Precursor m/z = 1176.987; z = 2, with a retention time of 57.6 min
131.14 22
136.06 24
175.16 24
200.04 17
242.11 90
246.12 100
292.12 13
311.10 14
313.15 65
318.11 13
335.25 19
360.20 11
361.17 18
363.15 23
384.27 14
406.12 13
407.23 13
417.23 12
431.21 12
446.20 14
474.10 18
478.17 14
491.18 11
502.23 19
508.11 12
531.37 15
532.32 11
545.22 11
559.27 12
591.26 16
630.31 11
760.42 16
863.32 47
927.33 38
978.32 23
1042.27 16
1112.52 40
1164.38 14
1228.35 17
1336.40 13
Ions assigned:
136.06	immonium Y
175.16	y1
242.11	b2
246.12	y2
313.15	b3
361.17	y3
384.27	b4
491.18	y4-NH3
508.11	y4
927.33	y8
1042.27	y9
1228.35	y11
Best match: LQAAGYADYGDADDGSQM(+15.99)FDAR [0.90]
PTMs: oxidation on M18
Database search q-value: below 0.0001
Protein: thymidylate synthase (SPN3US_0229, G5DEX2)
Protein positions: 111-132
Observed mass: 2351.959 Da
Order not shown by the fragments: L1-Q2, G5-D11, A12-D13, G15-M18

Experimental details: Species sampled: Salmonella phage SPN3US. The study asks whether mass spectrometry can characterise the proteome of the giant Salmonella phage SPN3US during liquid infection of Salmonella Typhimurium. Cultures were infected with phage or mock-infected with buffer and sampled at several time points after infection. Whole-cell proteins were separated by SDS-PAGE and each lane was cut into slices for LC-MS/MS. The proteins underwent trypsin digestion. Data acquired on Orbitrap Fusion Lumos. Fragment tolerance: 0.5 m/z.